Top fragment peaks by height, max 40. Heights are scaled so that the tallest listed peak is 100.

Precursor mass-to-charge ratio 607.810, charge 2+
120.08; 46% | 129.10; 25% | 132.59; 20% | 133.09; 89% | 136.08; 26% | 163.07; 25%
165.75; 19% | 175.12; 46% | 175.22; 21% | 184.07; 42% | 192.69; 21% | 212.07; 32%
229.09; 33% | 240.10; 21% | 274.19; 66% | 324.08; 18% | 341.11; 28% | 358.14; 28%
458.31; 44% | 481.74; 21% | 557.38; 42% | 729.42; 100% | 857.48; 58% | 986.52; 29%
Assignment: NNEQGDVAIVR
P(correct): 99%
Not ruled out: none
Modified residues: none; Formula: C49H83N17O19; Calculated monoisotopic mass: 1213.6051 Da; Protein's organism: Vibrio anguillarum; Order taken from the database: G5-D6, A8-I9
Matched peaks: 175.12 [y1] | 274.19 [y2] | 458.31 [y4] | 557.38 [y5] | 729.42 [y7] | 857.48 [y8] | 986.52 [y9] | 229.09 [b2] | 358.14 [b3] | 212.07 [b2-NH3] | 341.11 [b3-NH3]

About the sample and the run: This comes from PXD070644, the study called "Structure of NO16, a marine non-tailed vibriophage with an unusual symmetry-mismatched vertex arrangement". The study's record names Vibrio anguillarum and Elsinorevirus NO16. The sample: strain: NO16; material: purified virions; extract: S-Trap trypsin digestion; genome: MH730557. Digestion protease: trypsin. Which instrument and fragmentation? Orbitrap Exploris 240 and HCD.